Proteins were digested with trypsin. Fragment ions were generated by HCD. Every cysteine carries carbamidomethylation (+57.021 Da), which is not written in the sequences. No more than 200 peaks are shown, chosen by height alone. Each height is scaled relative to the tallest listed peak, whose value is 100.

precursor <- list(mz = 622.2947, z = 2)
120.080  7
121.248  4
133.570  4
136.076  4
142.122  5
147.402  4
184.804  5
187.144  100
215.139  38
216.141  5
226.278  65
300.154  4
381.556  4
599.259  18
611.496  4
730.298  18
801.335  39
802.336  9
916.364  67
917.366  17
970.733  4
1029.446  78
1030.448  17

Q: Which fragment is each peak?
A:
599.26 → y4
730.30 → y5 +M
801.34 → y6 +A
916.36 → y7 +D
1029.45 → y8 +L
215.14 → b2 +TL
187.14 → a2
300.15 → int(LDA)
136.08 → imm(Y)
216.14 → b2 iso1
802.34 → y6 iso1
917.37 → y7 iso1
1030.45 → y8 iso1

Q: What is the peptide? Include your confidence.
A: TLLDAMCTYR
How sure: secure
Competing matches: none

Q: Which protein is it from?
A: TROVE domain-containing protein (CHLRE_17g726850v5, A0A2K3CQP7, Chlamydomonas reinhardtii), residues 587 to 596; number of other genes with the same peptide: 2.